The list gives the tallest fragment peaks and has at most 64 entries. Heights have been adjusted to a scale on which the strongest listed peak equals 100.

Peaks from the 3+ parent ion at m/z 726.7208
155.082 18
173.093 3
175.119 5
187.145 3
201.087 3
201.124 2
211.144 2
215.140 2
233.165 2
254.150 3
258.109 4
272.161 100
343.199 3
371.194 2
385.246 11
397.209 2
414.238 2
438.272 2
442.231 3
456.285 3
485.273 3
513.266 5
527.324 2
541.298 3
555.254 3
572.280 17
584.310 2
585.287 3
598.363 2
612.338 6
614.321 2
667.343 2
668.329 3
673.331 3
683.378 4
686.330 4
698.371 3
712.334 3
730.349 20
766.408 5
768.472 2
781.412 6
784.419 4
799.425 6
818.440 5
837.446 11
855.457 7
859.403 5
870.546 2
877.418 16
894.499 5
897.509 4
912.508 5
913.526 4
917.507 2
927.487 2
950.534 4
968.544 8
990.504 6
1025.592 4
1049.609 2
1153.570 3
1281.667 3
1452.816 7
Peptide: ITLDQDLILYLFGTPGQDR (confidence 98%)
Theoretical neutral mass: 2177.1368 Da
Cleavages seen: 10 of 18
Measured neutral mass: 2177.141 Da
Order not fixed by the main ion series: I1-T2, L3-L7, P15-D18
Interpreted peaks:
- 730.349: y7
- 572.280: y5
- 877.418: y8
- 799.425: b7
- 781.412: b7-18
- 990.504: y9
- 175.119: y1
- 859.403: y8-18
- 894.499: b8-18
- 912.508: b8
- 1025.592: b9
- 555.254: y5-17
- 673.331: y6
- 668.329: b6-18
- 187.145: a2
- 1153.570: y10
- 712.334: y7-18
- 215.140: b2

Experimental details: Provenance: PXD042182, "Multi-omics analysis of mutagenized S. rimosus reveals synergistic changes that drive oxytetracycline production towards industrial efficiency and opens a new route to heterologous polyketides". The sample is from Streptomyces rimosus subsp. rimosus. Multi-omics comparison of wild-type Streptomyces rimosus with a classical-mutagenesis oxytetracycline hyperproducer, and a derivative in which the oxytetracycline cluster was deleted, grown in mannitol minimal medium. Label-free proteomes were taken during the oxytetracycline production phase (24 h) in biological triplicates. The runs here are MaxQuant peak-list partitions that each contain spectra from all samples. Sample conditions: material: cells. Digest: trypsin. Recorded on Q Exactive HF. Fragment peaks have been charge-reduced to 1+ wherever their charge could be determined.